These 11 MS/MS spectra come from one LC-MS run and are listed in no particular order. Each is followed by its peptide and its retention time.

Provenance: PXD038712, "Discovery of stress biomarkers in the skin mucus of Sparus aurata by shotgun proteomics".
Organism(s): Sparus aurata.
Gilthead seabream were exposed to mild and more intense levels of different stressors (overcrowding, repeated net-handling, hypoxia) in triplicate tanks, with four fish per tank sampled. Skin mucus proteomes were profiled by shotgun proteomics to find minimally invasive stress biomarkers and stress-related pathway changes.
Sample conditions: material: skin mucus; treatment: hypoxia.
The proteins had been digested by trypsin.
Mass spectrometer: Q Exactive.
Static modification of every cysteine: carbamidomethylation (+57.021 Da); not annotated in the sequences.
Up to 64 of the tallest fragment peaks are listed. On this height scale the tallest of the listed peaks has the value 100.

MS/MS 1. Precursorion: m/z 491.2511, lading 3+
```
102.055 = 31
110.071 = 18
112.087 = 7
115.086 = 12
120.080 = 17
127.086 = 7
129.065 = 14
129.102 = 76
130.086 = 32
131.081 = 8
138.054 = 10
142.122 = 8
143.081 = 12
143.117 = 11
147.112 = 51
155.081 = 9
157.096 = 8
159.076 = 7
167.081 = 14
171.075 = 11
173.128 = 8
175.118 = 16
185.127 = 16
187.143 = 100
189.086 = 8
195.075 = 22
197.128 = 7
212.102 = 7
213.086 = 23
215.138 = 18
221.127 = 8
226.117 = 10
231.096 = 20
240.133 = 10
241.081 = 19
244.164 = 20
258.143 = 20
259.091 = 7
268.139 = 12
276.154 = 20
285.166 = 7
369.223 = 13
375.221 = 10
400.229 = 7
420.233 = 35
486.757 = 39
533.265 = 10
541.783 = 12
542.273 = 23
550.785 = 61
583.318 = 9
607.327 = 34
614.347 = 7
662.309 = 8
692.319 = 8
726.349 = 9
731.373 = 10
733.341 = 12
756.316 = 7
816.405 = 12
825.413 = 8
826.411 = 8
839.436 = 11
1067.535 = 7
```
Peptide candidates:
* EEIQRPNTEVEK (confidence 0.99)
Ions assigned:
| m/z | ion |
|---|---|
| 147.112 | y1 |
| 276.154 | y2 |
| 375.221 | y3 |
| 816.405 | y7 |
| 486.757 | y8++ |
| 550.785 | y9++ |
| 607.327 | y10++ |
| 259.091 | b2 |
| 129.102 | y1-H2O |
| 130.086 | y1-NH3 |
| 258.143 | y2-H2O |
| 541.783 | y9-H2O++ |
| 542.273 | y9-NH3++ |
| 241.081 | b2-H2O |
| 102.055 | a1 |
| 231.096 | a2 |
| 112.087 | immonium R-NH3 |
tR = 22.5 min

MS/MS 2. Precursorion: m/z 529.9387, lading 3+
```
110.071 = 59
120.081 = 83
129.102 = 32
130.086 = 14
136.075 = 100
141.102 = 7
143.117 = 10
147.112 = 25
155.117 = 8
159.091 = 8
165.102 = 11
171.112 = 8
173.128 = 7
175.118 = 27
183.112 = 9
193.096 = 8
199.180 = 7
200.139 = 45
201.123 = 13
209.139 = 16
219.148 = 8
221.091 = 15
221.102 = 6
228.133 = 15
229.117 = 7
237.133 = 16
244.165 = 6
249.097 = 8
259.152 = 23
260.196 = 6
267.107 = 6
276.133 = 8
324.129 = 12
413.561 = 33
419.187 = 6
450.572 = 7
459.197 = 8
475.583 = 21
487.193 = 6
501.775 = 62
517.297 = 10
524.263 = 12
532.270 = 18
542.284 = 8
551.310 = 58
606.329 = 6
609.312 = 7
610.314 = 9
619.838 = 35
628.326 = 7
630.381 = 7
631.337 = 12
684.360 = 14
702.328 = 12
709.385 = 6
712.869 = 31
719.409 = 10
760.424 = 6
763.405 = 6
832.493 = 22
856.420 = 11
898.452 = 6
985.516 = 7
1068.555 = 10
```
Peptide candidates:
* YGEHVGLLSDRWR (confidence 0.99)
Ions assigned:
| m/z | ion |
|---|---|
| 175.118 | y1 |
| 517.297 | y3 |
| 259.152 | y3++ |
| 501.775 | y8++ |
| 551.310 | y9++ |
| 619.838 | y10++ |
| 413.561 | y10+++ |
| 684.360 | y11++ |
| 712.869 | y12++ |
| 475.583 | y12+++ |
| 221.091 | b2 |
| 487.193 | b4 |
| 702.328 | y5-NH3 |
| 985.516 | y8-NH3 |
| 193.096 | a2 |
| 459.197 | a4 |
| 524.263 | prec-NH3+++ |
| 143.117 | internal-GL-CO |
| 171.112 | internal-GL |
| 173.128 | internal-LS-CO |
| 183.112 | internal-LS-H2O |
| 201.123 | internal-LS |
| 209.139 | internal-HV-CO |
| 237.133 | internal-HV |
| 249.097 | internal-EH-H2O |
| 267.107 | internal-EH |
| 324.129 | internal-GEH |
| 110.071 | immonium H |
| 136.075 | immonium Y |
| 159.091 | immonium W |
tR = 122.5 min

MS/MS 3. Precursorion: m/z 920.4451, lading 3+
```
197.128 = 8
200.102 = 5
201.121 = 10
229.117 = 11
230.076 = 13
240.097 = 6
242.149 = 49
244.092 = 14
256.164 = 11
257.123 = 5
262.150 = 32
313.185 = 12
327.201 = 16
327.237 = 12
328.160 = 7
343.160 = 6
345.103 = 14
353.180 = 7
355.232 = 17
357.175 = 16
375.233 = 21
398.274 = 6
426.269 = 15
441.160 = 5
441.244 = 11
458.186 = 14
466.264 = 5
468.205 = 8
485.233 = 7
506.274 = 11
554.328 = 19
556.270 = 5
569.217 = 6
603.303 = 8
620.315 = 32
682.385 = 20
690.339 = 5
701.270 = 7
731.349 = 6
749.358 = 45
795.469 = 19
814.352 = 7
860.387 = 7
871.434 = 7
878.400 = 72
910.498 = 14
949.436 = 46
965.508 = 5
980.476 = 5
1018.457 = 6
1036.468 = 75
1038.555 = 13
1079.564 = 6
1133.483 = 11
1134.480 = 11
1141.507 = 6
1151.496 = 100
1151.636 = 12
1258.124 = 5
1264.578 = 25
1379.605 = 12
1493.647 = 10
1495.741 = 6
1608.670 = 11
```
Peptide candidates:
* VAALAQQLDQLDNDLDSAEENMLSR (confidence 0.99)
Ions assigned:
| m/z | ion |
|---|---|
| 262.150 | y2 |
| 375.233 | y3 |
| 506.274 | y4 |
| 620.315 | y5 |
| 749.358 | y6 |
| 878.400 | y7 |
| 949.436 | y8 |
| 1036.468 | y9 |
| 1151.496 | y10 |
| 1264.578 | y11 |
| 1379.605 | y12 |
| 1493.647 | y13 |
| 1608.670 | y14 |
| 242.149 | b3 |
| 355.232 | b4 |
| 426.269 | b5 |
| 554.328 | b6 |
| 682.385 | b7 |
| 795.469 | b8 |
| 910.498 | b9 |
| 1038.555 | b10 |
| 1151.636 | b11 |
| 1495.741 | b14 |
| 731.349 | y6-H2O |
| 860.387 | y7-H2O |
| 1018.457 | y9-H2O |
| 1133.483 | y10-H2O |
| 327.237 | a4 |
| 398.274 | a5 |
| 200.102 | internal-AQ |
| 201.121 | internal-LS |
| 229.117 | internal-LD |
| 230.076 | internal-DN |
| 244.092 | internal-DQ |
| 256.164 | internal-AAL |
| 257.123 | internal-QQ |
| 313.185 | internal-LAQ |
| 327.201 | internal-AALA |
| 328.160 | internal-AQQ |
| 343.160 | internal-LDN |
| 345.103 | internal-DND |
| 357.175 | internal-QLD |
| 441.244 | internal-LAQQ |
| 458.186 | internal-LDND |
| 485.233 | internal-QQLD |
| 1134.480 | y10-H2O M+1 |
tR = 147.4 min

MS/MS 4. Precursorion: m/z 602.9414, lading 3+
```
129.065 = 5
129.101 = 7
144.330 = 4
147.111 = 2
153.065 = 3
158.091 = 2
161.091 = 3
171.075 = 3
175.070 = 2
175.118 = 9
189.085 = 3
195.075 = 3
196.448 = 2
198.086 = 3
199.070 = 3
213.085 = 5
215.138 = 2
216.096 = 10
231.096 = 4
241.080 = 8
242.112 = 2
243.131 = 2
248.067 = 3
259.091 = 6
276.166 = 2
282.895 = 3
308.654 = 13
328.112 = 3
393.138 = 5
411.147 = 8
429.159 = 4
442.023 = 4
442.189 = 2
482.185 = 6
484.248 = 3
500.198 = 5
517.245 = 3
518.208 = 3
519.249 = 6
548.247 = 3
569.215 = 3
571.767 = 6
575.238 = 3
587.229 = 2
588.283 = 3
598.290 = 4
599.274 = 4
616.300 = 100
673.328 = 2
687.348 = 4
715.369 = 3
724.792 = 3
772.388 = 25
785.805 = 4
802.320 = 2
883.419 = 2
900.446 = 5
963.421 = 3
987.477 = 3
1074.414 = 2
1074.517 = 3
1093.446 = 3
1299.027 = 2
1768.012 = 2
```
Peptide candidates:
* EESTASQSSQGVPTNER (confidence 0.99)
Ions assigned:
| m/z | ion |
|---|---|
| 175.118 | y1 |
| 519.249 | y4 |
| 616.300 | y5 |
| 308.654 | y5++ |
| 715.369 | y6 |
| 772.388 | y7 |
| 900.446 | y8 |
| 987.477 | y9 |
| 1074.517 | y10 |
| 259.091 | b2 |
| 518.208 | b5 |
| 158.091 | y1-NH3 |
| 598.290 | y5-H2O |
| 599.274 | y5-NH3 |
| 883.419 | y8-NH3 |
| 241.080 | b2-H2O |
| 328.112 | b3-H2O |
| 429.159 | b4-H2O |
| 500.198 | b5-H2O |
| 587.229 | b6-H2O |
| 802.320 | b8-H2O |
| 231.096 | a2 |
| 161.091 | internal-ST-CO |
| 171.075 | internal-ST-H2O |
| 175.070 | internal-SS |
| 189.085 | internal-ST |
| 198.086 | internal-SQ-H2O |
| 216.096 | internal-SQ |
| 442.189 | internal-PTNE |
Probable second peptide in the scan: IEEM[Oxidation]VAGNNGR, charge 2, m/z 603.28; its peaks: b2 243.131, y5 517.245, y6 588.283, y7 687.348, y9 963.421
tR = 20.9 min

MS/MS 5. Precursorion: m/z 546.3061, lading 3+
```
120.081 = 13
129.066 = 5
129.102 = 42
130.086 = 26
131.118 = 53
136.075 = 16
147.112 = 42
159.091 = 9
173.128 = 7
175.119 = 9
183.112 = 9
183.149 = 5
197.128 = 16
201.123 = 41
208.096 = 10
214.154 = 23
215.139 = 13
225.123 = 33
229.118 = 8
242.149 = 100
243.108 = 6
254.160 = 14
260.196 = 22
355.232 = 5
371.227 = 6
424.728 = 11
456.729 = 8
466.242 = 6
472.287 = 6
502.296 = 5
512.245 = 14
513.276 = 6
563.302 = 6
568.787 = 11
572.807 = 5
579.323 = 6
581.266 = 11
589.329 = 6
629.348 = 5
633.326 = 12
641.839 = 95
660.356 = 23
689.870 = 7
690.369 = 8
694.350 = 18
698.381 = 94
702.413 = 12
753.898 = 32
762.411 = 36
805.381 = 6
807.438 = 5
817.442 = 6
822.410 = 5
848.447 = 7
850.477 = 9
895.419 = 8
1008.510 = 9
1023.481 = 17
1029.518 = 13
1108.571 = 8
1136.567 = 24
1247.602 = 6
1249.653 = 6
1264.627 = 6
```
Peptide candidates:
* IQIPRPDDLSNQIK (confidence 0.99)
Ions assigned:
| m/z | ion |
|---|---|
| 147.112 | y1 |
| 260.196 | y2 |
| 502.296 | y4 |
| 589.329 | y5 |
| 702.413 | y6 |
| 817.442 | y7 |
| 1029.518 | y9 |
| 641.839 | y11++ |
| 698.381 | y12++ |
| 762.411 | y13++ |
| 242.149 | b2 |
| 355.232 | b3 |
| 1249.653 | b11 |
| 129.102 | y1-H2O |
| 130.086 | y1-NH3 |
| 371.227 | y3-NH3 |
| 633.326 | y11-NH3++ |
| 689.870 | y12-NH3++ |
| 753.898 | y13-NH3++ |
| 225.123 | b2-NH3 |
| 214.154 | a2 |
| 173.128 | internal-LS-CO |
| 183.112 | internal-LS-H2O |
| 201.123 | internal-LS |
| 229.118 | internal-DL |
| 243.108 | internal-NQ |
| 254.160 | internal-PR |
| 466.242 | internal-PRPD |
| 581.266 | internal-PRPDD |
| 694.350 | internal-PRPDDL |
| 690.369 | y12-NH3++ M+1 |
tR = 82.7 min

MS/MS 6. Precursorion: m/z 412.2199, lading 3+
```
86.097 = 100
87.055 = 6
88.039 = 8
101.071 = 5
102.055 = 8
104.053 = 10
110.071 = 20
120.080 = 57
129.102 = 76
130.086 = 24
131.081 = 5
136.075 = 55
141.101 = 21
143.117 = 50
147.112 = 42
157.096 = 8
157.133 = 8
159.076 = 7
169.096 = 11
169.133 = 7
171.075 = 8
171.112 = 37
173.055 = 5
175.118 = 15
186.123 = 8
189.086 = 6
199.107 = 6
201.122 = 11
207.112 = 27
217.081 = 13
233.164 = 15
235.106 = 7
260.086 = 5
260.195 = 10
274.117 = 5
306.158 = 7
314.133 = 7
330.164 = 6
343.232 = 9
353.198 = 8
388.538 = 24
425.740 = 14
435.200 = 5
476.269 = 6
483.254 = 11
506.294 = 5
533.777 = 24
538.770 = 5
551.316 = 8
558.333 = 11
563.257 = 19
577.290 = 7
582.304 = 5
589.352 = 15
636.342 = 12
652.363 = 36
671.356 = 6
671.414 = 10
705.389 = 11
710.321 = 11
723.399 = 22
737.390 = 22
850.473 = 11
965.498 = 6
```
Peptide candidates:
* APTDLTGRFEK (confidence 0.99)
Ions assigned:
| m/z | ion |
|---|---|
| 147.112 | y1 |
| 636.342 | y5 |
| 737.390 | y6 |
| 850.473 | y7 |
| 425.740 | y7++ |
| 965.498 | y8 |
| 483.254 | y8++ |
| 533.777 | y9++ |
| 582.304 | y10++ |
| 388.538 | y10+++ |
| 169.096 | b2 |
| 129.102 | y1-H2O |
| 130.086 | y1-NH3 |
| 141.101 | a2 |
| 314.133 | internal-PTD |
| 330.164 | internal-TDL |
| 86.097 | immonium L/I |
| 88.039 | immonium D |
| 102.055 | immonium E |
| 120.080 | immonium F |
tR = 41.2 min

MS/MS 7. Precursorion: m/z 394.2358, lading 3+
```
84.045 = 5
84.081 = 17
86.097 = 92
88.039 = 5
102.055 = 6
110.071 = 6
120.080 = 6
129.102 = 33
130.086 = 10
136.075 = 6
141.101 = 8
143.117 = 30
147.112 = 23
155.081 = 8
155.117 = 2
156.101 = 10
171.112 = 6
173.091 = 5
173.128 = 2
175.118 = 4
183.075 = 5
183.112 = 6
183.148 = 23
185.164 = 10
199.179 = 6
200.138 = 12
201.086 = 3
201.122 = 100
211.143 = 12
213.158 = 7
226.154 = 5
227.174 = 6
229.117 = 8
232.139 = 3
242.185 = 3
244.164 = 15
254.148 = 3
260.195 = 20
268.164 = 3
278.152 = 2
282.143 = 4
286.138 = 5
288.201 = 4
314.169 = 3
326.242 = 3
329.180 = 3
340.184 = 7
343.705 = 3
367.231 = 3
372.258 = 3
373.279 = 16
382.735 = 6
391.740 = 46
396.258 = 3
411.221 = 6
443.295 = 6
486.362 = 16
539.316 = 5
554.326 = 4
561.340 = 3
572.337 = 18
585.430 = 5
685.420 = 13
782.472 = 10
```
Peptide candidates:
* DIGLPLEAKPK (confidence 0.99)
Ions assigned:
| m/z | ion |
|---|---|
| 147.112 | y1 |
| 244.164 | y2 |
| 372.258 | y3 |
| 443.295 | y4 |
| 572.337 | y5 |
| 685.420 | y6 |
| 782.472 | y7 |
| 391.740 | y7++ |
| 229.117 | b2 |
| 286.138 | b3 |
| 129.102 | y1-H2O |
| 130.086 | y1-NH3 |
| 226.154 | y2-H2O |
| 554.326 | y5-H2O |
| 382.735 | y7-H2O++ |
| 88.039 | a1 |
| 201.122 | a2 |
| 143.117 | internal-IG-CO |
| 171.112 | internal-IG |
| 173.091 | internal-EA-CO |
| 183.075 | internal-EA-H2O |
| 183.148 | internal-LP-CO |
| 200.138 | internal-AK |
| 201.086 | internal-EA |
| 211.143 | internal-LP |
| 268.164 | internal-GLP |
| 314.169 | internal-LEA |
| 329.180 | internal-EAK |
| 340.184 | internal-PLE |
| 411.221 | internal-PLEA |
| 539.316 | internal-PLEAK |
| 84.045 | immonium E-H2O |
| 84.081 | immonium K-NH3 |
| 86.097 | immonium L/I |
| 102.055 | immonium E |
tR = 64.5 min

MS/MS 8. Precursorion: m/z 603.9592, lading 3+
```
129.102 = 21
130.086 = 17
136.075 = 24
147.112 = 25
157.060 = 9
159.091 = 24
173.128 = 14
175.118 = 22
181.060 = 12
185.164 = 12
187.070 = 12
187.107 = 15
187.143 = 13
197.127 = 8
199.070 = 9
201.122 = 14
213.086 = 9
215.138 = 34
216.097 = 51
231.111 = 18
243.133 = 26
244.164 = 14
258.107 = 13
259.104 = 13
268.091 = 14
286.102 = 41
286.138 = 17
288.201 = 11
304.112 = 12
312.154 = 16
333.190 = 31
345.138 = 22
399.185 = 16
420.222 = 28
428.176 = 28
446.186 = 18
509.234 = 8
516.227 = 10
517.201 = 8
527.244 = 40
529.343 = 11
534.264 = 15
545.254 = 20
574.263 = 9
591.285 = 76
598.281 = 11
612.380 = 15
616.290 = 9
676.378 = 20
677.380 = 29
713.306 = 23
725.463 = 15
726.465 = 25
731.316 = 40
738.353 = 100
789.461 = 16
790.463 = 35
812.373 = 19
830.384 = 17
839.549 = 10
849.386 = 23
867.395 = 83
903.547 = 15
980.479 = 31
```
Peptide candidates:
* SQETVADVLEFGNSWK (confidence 0.99)
Ions assigned:
| m/z | ion |
|---|---|
| 147.112 | y1 |
| 333.190 | y2 |
| 420.222 | y3 |
| 534.264 | y4 |
| 591.285 | y5 |
| 738.353 | y6 |
| 867.395 | y7 |
| 980.479 | y8 |
| 216.097 | b2 |
| 345.138 | b3 |
| 446.186 | b4 |
| 545.254 | b5 |
| 616.290 | b6 |
| 731.316 | b7 |
| 830.384 | b8 |
| 129.102 | y1-H2O |
| 130.086 | y1-NH3 |
| 574.263 | y5-NH3 |
| 849.386 | y7-H2O |
| 199.070 | b2-NH3 |
| 428.176 | b4-H2O |
| 527.244 | b5-H2O |
| 713.306 | b7-H2O |
| 812.373 | b8-H2O |
| 598.281 | prec-NH3+++ |
| 173.128 | internal-TV-CO |
| 187.070 | internal-AD |
| 201.122 | internal-TV |
| 215.138 | internal-LE-CO |
| 243.133 | internal-LE |
| 258.107 | internal-QE |
| 259.104 | internal-GNS |
| 286.138 | internal-VAD |
| 159.091 | immonium W |
tR = 137.4 min

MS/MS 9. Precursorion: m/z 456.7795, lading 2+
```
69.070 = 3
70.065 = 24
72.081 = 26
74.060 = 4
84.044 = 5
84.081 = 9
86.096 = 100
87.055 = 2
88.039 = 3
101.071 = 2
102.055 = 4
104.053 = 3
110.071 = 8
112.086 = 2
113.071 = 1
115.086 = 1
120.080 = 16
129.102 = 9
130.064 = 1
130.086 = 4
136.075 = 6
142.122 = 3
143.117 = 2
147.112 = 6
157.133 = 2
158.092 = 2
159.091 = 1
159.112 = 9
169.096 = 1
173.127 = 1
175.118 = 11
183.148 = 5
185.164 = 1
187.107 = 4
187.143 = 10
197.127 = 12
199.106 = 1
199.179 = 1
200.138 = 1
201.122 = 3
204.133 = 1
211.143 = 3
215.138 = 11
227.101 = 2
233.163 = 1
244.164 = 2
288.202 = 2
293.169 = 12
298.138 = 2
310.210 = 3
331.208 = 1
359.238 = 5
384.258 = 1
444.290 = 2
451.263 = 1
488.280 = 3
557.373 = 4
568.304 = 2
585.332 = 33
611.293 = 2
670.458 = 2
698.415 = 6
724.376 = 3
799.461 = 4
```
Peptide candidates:
* ITIPEALR (confidence 0.99)
Ions assigned:
| m/z | ion |
|---|---|
| 175.118 | y1 |
| 288.202 | y2 |
| 359.238 | y3 |
| 488.280 | y4 |
| 585.332 | y5 |
| 293.169 | y5++ |
| 698.415 | y6 |
| 799.461 | y7 |
| 215.138 | b2 |
| 158.092 | y1-NH3 |
| 568.304 | y5-NH3 |
| 197.127 | b2-H2O |
| 310.210 | b3-H2O |
| 187.143 | a2 |
| 183.148 | internal-IP-CO |
| 199.106 | internal-PE-CO |
| 211.143 | internal-IP |
| 227.101 | internal-PE |
| 298.138 | internal-PEA |
| 70.065 | immonium P |
| 74.060 | immonium T |
| 84.044 | immonium E-H2O |
| 86.096 | immonium L/I |
| 102.055 | immonium E |
| 112.086 | immonium R-NH3 |
tR = 75.6 min

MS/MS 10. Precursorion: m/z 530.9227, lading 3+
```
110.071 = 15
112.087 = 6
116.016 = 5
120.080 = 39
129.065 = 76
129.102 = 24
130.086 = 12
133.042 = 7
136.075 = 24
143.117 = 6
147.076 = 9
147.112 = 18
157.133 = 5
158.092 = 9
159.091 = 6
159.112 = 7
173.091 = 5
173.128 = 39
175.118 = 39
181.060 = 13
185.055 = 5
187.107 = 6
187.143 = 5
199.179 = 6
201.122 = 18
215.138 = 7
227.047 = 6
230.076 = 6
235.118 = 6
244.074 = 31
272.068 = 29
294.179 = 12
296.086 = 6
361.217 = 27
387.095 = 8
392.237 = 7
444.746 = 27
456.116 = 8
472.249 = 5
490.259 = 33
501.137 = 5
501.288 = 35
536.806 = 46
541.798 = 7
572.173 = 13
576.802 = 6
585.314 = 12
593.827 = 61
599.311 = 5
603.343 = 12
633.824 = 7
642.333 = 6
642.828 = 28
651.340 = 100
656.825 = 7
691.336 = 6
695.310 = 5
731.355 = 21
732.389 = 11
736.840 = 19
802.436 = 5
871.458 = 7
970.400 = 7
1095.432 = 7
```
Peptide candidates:
* ECDNALRELESVR (confidence 0.99)
Ions assigned:
| m/z | ion |
|---|---|
| 175.118 | y1 |
| 361.217 | y3 |
| 490.259 | y4 |
| 603.343 | y5 |
| 732.389 | y6 |
| 444.746 | y7++ |
| 501.288 | y8++ |
| 536.806 | y9++ |
| 593.827 | y10++ |
| 651.340 | y11++ |
| 731.355 | y12++ |
| 158.092 | y1-NH3 |
| 472.249 | y4-H2O |
| 871.458 | y7-NH3 |
| 585.314 | y10-NH3++ |
| 642.333 | y11-H2O++ |
| 642.828 | y11-NH3++ |
| 272.068 | b2-H2O |
| 387.095 | b3-H2O |
| 501.137 | b4-H2O |
| 572.173 | b5-H2O |
| 970.400 | b8-H2O |
| 159.112 | internal-SV-CO |
| 187.107 | internal-SV |
| 230.076 | internal-DN |
| 112.087 | immonium R-NH3 |
| 133.042 | immonium C(cam) |
tR = 79.9 min

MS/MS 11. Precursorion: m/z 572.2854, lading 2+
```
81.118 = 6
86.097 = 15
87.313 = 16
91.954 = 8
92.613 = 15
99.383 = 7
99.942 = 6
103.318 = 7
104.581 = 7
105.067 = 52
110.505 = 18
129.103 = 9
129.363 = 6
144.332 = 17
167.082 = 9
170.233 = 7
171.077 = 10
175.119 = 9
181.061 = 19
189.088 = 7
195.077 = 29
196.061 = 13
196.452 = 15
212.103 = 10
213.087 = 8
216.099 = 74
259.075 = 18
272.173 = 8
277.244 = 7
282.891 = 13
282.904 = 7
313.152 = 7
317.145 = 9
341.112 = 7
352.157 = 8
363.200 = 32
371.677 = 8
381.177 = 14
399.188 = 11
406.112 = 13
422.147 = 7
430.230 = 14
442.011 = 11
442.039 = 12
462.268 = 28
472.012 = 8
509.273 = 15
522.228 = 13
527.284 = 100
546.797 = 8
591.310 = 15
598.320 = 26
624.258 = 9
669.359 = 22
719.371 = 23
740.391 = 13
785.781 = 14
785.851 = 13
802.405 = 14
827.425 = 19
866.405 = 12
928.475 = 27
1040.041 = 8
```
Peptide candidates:
* SQTSAAAPPADK (confidence 0.99)
Ions assigned:
| m/z | ion |
|---|---|
| 430.230 | y4 |
| 527.284 | y5 |
| 598.320 | y6 |
| 669.359 | y7 |
| 740.391 | y8 |
| 827.425 | y9 |
| 928.475 | y10 |
| 216.099 | b2 |
| 317.145 | b3 |
| 129.103 | y1-H2O |
| 509.273 | y5-H2O |
| 381.177 | internal-PPAD |
tR = 18.4 min